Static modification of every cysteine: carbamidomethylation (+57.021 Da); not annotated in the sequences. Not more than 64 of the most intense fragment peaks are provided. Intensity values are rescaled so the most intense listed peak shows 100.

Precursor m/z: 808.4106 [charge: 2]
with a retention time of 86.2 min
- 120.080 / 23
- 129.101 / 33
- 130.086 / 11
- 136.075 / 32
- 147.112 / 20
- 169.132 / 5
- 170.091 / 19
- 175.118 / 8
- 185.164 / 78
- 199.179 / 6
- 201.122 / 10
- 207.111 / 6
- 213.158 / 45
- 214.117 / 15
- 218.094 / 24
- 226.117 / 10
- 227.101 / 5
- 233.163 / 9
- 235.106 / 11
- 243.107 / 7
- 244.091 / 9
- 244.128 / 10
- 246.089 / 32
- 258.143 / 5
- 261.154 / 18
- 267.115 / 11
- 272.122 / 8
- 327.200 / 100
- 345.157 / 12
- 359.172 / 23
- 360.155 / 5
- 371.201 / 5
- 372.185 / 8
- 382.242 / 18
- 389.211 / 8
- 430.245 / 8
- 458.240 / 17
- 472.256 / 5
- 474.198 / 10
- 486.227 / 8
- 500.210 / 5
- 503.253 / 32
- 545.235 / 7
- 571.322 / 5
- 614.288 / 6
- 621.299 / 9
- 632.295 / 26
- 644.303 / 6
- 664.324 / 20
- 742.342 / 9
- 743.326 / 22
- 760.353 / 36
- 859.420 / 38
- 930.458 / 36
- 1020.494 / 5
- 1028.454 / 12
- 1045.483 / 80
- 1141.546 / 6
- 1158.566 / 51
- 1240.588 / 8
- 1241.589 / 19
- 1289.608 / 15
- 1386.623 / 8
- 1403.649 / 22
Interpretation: LVNMLDAVQENQNK, 99%
Mods: none
Molecular formula: C67H114N20O24S
Mass error: +1.9 ppm
Intensity explained: 77%
Backbone bonds with an ion: 12 of 13
From protein: Caveolae associated protein 2b (A0A671YW72)
Position in protein: 67-80
Order not fixed by the main ion series: L1-V2
Assigned peaks:
- 129.101: y1-H2O
- 130.086: y1-NH3
- 147.112: y1
- 185.164: a2
- 213.158: b2
- 214.117: int. VN
- 218.094: int. NM-CO
- 243.107: int. NQ
- 244.091: int. EN
- 244.128: y2-NH3
- 246.089: int. NM
- 261.154: y2
- 327.200: b3
- 345.157: int. VNM
- 359.172: int. NML
- 360.155: int. MLD
- 371.201: y3-H2O
- 372.185: y3-NH3
- 389.211: y3
- 430.245: a4
- 458.240: b4
- 474.198: int. NMLD
- 486.227: y4-NH3
- 500.210: int. QENQ
- 503.253: y4
- 571.322: b5
- 614.288: y5-H2O
- 632.295: y5
- 742.342: y6-H2O
- 743.326: y6-NH3
- 760.353: y6
- 859.420: y7
- 930.458: y8
- 1028.454: y9-NH3
- 1045.483: y9
- 1141.546: y10-NH3
- 1158.566: y10
- 1289.608: y11
- 1386.623: y12-NH3
- 1403.649: y12

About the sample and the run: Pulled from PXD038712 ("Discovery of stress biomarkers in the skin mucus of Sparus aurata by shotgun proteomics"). The specimen is from Sparus aurata. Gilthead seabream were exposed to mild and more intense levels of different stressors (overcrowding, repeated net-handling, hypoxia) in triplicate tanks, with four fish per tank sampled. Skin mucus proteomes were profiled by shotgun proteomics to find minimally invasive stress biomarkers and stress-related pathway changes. Sample conditions: material: skin mucus; treatment: hypoxia. Proteins were cut into peptides with trypsin. MS used: Q Exactive.